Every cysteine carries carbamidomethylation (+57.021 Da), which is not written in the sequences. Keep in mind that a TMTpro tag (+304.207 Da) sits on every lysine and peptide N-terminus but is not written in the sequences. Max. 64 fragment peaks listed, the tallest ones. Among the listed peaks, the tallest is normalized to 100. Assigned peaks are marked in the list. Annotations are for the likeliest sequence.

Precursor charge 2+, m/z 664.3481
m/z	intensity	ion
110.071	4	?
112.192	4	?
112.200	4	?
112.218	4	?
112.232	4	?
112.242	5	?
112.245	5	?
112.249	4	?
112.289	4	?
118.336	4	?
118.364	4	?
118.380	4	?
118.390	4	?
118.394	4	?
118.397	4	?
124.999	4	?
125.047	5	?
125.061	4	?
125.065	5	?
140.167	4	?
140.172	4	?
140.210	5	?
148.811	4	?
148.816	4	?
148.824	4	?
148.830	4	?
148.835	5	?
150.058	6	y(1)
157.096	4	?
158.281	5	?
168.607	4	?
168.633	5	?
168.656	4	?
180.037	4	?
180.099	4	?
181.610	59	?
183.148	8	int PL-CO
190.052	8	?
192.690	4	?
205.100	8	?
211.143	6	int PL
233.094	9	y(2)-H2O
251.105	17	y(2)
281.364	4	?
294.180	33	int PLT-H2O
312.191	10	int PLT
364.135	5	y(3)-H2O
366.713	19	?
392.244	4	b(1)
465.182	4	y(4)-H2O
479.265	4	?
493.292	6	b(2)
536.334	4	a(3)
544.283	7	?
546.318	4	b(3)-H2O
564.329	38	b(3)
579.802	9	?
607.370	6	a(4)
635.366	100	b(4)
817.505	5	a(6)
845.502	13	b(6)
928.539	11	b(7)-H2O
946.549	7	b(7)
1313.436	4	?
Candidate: STAAPLTMTM
Estimated probability: 99%
Error: -2.4 ppm | Share of listed intensity explained: 53% | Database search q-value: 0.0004 | Species: Homo sapiens | Observed mass: 1326.682 Da

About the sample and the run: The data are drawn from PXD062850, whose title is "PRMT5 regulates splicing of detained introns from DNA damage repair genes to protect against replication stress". Sample organism: Homo sapiens. Sample conditions: material: Merkel cell carcinoma cells. For digestion, trypsin was used. MS/MS on Orbitrap Eclipse, fragmentation by HCD.